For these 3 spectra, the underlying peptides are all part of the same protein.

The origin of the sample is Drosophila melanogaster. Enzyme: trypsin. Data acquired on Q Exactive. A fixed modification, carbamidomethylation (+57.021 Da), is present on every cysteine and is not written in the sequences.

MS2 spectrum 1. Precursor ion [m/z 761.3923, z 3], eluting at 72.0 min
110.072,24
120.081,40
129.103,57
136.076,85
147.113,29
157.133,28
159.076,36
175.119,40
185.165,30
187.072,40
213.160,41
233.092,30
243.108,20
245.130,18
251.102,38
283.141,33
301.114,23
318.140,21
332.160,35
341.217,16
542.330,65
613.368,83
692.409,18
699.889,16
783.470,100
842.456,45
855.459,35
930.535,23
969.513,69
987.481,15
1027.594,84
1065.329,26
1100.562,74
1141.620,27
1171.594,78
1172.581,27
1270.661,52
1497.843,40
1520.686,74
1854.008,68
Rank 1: DANQGLADVKENPFGIAPNALK
ID confidence: fairly confident, 90%
Fragment matches:
783.470	y8
1027.594	y10
613.368	y6
1854.008	y18
542.330	y5
129.103	y1-H2O
842.456	y16 2+
120.081	imm(F)
187.072	b2
1497.843	y14
159.076	a2
283.141	int APN
147.113	y1
930.535	y9
301.114	b3
243.108	int NQ
245.130	int PF
699.889	y13 2+
Another precursor seems to contribute: YSVAMNYQYLIR (2+), giving y1 175.119, b2 251.102, y5 692.409, y7 969.513, y8 1100.562, y9 1171.594, y10 1270.661

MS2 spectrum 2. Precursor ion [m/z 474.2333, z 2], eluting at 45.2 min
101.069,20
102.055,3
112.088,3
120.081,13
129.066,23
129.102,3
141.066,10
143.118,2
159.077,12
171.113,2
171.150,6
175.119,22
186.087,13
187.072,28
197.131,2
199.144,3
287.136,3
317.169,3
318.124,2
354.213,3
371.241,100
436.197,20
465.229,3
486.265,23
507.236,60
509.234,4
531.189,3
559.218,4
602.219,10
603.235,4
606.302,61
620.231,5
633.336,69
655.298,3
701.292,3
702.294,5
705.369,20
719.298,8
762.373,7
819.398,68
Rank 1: GAGEFDPVR
ID confidence: confident, 99%
Fragment matches:
371.241	y3
633.336	y5
819.398	y7
187.072	int GE
129.066	b2
486.265	y4
175.119	y1
101.069	a2
186.087	b3
120.081	imm(F)
159.077	int GE-CO
762.373	y6
559.218	b6-H2O
102.055	imm(E)
317.169	y5 2+
112.088	imm(R-NH3)
465.229	precursor-H2O 2+
354.213	y3-NH3
Another precursor seems to contribute: GDM(ox)TGAAVVVATCR (3+), giving y3 436.197, y4 507.236, y5 606.302, b7 620.231, y6 705.369, b8 719.298

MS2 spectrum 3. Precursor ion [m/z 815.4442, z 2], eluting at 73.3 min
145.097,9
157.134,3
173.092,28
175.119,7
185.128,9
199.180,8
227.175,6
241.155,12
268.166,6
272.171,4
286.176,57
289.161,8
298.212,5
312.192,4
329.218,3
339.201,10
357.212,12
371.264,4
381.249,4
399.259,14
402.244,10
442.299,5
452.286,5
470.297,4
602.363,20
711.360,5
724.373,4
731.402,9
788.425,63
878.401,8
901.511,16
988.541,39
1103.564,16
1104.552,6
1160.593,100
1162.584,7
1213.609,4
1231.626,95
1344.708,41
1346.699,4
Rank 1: TAILAGDSIGESILNR
ID confidence: confident, 99%
Fragment matches:
1160.593	y11
1231.626	y12
788.425	y7
286.176	b3
1344.708	y13
988.541	y9
173.092	b2
602.363	y5
901.511	y8
1103.564	y10
399.259	b4
402.244	y3
185.128	int AI
145.097	a2
731.402	y6
199.180	int IL-CO
289.161	y2
175.119	y1
227.175	int IL
268.166	b3-H2O
452.286	b5-H2O
711.360	b8-H2O
298.212	int AIL
442.299	a5
470.297	b5
381.249	b4-H2O
371.264	a4
1213.609	y12-H2O
157.134	int AI-CO

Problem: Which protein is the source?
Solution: CG6332 protein (Theg, Q9VD59).

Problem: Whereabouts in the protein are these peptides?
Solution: TAILAGDSIGESILNR (123-138), GAGEFDPVR (196-204), DANQGLADVKENPFGIAPNALK (282-303).

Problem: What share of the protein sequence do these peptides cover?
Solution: In residues: 47 of 353, or 13%.